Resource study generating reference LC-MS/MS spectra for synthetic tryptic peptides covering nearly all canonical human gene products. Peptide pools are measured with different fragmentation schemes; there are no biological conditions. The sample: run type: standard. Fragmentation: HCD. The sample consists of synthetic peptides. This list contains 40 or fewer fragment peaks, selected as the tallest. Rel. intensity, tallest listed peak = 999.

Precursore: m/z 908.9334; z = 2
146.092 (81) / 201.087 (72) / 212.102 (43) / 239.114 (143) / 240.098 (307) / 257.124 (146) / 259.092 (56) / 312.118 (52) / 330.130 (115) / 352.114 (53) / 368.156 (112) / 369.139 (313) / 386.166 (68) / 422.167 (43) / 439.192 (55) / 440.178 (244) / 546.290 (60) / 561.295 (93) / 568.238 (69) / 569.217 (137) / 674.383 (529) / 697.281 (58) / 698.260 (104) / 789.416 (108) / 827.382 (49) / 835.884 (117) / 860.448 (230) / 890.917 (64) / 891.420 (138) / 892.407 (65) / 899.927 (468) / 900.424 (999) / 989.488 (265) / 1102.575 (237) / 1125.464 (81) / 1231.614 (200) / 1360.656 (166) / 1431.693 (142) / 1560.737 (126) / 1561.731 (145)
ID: QQEAEELEADIREEK [0.99]
Modified residues: none; Precursor mass error: +2.0 ppm; Intensity explained: 91%
Labelled peaks: 201.09 -> internal-EA; 239.11 -> b2-H2O; 240.10 -> b2-NH3; 257.12 -> b2; 259.09 -> internal-EE; 312.12 -> internal-EAE-H2O; 330.13 -> internal-EAE; 368.16 -> b3-H2O; 369.14 -> b3-NH3; 386.17 -> b3; 439.19 -> b4-H2O; 440.18 -> b4-NH3; 561.30 -> y4; 568.24 -> b5-H2O; 569.22 -> b5-NH3; 674.38 -> y5; 697.28 -> b6-H2O; 698.26 -> b6-NH3; 789.42 -> y6; 835.88 -> b14²⁺; 860.45 -> y7; 899.93 -> precursor-H2O²⁺; 900.42 -> precursor-NH3²⁺; 989.49 -> y8; 1102.58 -> y9; 1125.46 -> b10-H2O; 1231.61 -> y10; 1360.66 -> y11; 1431.69 -> y12; 1560.74 -> y13; 1561.73 -> y13 M+1